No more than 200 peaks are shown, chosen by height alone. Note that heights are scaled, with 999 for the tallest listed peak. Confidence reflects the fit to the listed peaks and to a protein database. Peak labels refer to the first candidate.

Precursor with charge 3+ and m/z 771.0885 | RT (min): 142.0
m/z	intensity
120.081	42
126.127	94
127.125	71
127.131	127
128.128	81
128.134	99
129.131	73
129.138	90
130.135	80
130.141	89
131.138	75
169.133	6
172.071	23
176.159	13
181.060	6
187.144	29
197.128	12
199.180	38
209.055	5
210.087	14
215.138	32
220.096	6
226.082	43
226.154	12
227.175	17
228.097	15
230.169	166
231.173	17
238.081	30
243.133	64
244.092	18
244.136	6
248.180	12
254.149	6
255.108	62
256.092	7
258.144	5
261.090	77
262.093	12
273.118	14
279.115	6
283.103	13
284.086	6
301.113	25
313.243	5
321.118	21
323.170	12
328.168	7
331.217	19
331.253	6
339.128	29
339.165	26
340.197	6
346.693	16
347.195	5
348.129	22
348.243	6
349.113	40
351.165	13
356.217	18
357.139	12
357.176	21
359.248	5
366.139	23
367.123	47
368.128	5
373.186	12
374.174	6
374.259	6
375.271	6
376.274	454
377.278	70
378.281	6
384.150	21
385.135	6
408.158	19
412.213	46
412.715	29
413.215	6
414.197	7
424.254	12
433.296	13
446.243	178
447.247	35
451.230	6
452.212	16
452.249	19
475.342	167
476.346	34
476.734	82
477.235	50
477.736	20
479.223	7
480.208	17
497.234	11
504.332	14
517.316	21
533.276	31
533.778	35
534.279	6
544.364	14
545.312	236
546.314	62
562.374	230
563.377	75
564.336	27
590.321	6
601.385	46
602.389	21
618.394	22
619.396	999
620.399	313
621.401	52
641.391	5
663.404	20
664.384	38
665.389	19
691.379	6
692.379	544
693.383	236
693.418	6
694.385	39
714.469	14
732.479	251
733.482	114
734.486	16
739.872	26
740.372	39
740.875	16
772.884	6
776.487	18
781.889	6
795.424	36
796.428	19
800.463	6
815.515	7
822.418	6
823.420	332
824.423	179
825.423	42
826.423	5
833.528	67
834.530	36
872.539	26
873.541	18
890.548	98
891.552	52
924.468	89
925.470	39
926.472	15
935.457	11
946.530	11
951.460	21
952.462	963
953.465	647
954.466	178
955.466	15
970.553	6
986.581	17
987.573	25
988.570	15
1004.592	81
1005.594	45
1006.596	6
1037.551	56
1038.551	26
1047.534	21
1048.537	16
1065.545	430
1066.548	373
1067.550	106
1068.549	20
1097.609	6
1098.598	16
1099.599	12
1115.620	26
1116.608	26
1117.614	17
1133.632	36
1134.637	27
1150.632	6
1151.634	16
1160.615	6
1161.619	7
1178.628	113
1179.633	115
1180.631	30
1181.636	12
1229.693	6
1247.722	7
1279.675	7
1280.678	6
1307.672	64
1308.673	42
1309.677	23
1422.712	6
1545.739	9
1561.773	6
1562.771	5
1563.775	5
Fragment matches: 120.08: F immonium; 126.13: reporter ion; 127.13: reporter ion; 127.13: reporter ion; 128.13: reporter ion; 128.13: reporter ion; 129.13: reporter ion; 129.14: reporter ion; 130.14: reporter ion; 130.14: reporter ion; 131.14: reporter ion; 172.07: int NG; 187.14: int TI-CO; 197.13: int TI-H2O; 199.18: int LL-CO; 215.14: int TI; 226.08: int EN-H2O; 227.18: int LL; 230.17: tag ion; 231.17: tag ion 13C; 243.13: int EL; 244.09: int EN; 244.14: int EL 13C; 255.11: int NGT-H2O; 258.14: int IGS; 261.09: int ME; 262.09: int ME 13C; 273.12: int NGT; 279.12: int FM; 283.10: int ENG-H2O; 301.11: int ENG; 331.22: b1; 339.17: int LEN-H2O; 356.22: int ELL; 357.18: int LEN; 359.25: y1-NH3; 374.17: int MEL; 376.27: y1; 377.28: y1 13C; 378.28: y1 13C2; 408.16: int FME; 414.20: int LENG; 446.24: b2; 447.25: b2 13C; 475.34: y2; 476.35: y2 13C; 517.32: a3; 544.36: y3-H2O; 545.31: b3; 546.31: b3 13C; 562.37: y3; 563.38: y3 13C; 601.39: y4-H2O; 602.39: y4-H2O 13C; 619.40: y4; 620.40: y4 13C; 621.40: y4 13C2; 664.38: a4; 665.39: a4 13C; 692.38: b4; 693.38: b4 13C; 694.39: b4 13C2; 714.47: y5-H2O; 732.48: y5; 733.48: y5 13C; 734.49: y5 13C2; 795.42: a5; 796.43: a5 13C; 815.52: y6-H2O; 823.42: b5; 824.42: b5 13C; 825.42: b5 13C2; 826.42: b5 13C3; 833.53: y6; 834.53: y6 13C; 872.54: y7-H2O; 873.54: y7-H2O 13C; 890.55: y7; 891.55: y7 13C; 924.47: a6; 925.47: a6 13C; 926.47: a6 13C2; 952.46: b6; 953.47: b6 13C; 954.47: b6 13C2; 955.47: b6 13C3; 986.58: y8-H2O; 987.57: y8-NH3; 988.57: y8-NH3 13C; 1004.59: y8; 1005.59: y8 13C; 1006.60: y8 13C2; 1037.55: a7; 1038.55: a7 13C; 1047.53: b7-H2O; 1048.54: b7-H2O 13C; 1065.55: b7; 1066.55: b7 13C; 1067.55: b7 13C2; 1068.55: b7 13C3; 1115.62: y9-H2O; 1116.61: y9-NH3; 1117.61: y9-NH3 13C; 1133.63: y9; 1134.64: y9 13C; 1150.63: a8; 1160.62: b8-H2O; 1161.62: b8-H2O 13C; 1178.63: b8; 1179.63: b8 13C; 1180.63: b8 13C2; 1181.64: b8 13C3; 1229.69: y10-NH3; 1279.68: a9; 1280.68: a9 13C; 1307.67: b9; 1308.67: b9 13C; 1309.68: b9 13C2; 1561.77: b12-H2O; 1562.77: b12-H2O 13C; 1563.78: b12-H2O 13C2
Peptide: [TMT6plex]-TDVFMELLENGTIGSVK[TMT6plex] (confidence 99%)
Modified residues: a TMT 6/10/11-plex tag on the N-terminus and a TMT 6/10/11-plex tag on K17 | Chemical formula: C97[13C]8H173N21[15N]2O32S | Monoisotopic mass: 2310.2547 Da | Precursor error: -4.8 ppm | Cleavages seen: 16 of 16 | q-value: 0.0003 | Protein match: Serrate RNA effector molecule homolog (Ars2, Q9V9K7) | Position in protein: 227-243 | Measured neutral mass: 2310.244 Da

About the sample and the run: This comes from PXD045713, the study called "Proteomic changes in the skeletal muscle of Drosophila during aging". Material from Drosophila melanogaster was analysed. Recorded for this sample: run type: fraction series; strain: w1118; material: thorax (skeletal muscle), male; mixed conditions: age 1 week and 8 weeks; fraction: 4. Proteins were cut into peptides with trypsin. Instrument = Orbitrap Fusion; fragmentation = HCD.